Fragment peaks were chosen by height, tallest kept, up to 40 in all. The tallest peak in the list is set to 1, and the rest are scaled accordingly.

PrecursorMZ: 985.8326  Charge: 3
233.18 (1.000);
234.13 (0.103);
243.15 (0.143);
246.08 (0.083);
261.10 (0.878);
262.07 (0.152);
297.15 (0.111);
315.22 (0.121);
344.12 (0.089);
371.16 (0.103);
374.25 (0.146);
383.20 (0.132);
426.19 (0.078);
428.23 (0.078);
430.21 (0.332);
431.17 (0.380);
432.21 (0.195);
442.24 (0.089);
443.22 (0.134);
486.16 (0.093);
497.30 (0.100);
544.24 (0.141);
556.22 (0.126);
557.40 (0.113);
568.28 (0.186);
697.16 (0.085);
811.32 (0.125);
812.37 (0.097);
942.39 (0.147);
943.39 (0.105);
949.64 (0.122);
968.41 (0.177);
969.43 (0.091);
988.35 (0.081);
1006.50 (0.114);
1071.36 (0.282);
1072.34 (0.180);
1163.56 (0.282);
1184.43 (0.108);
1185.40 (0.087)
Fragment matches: y2 246.08, y3 383.20, y5 497.30, y6 568.28, y8 811.32, y9 942.39, y10 1071.36, y11 1184.43, y18²⁺ 949.64, y19²⁺ 1006.50, y22²⁺ 1163.56, b2 261.10, b3 374.25, a2 233.18, y9 isotope 943.39, y10 isotope 1072.34, y11 isotope 1185.40
Proposed peptide: FIIEQGQEIGKDGKVEIEMNEAGGHVK 99%
Precursor mass error: -1.6 ppm
Explained intensity: 57%
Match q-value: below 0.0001
From protein: Uncharacterized isomerase YfhB (yfhB, O31570)
Residues whose order the peaks leave open: F1-I2, E4-Q5, G6-E8, G10-E16, N20-E21, V26-K27

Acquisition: The sample material stems from Bacillus subtilis subsp. subtilis NCIB 3610 = ATCC 6051 = DSM 10. Experimental condition: strain: NCIB 3610; material: pellicle biofilm cells; time: 32 h. Proteins were cut into peptides with trypsin. Frag. method: HCD. MS2 resolution: low (0.5 m/z tolerance).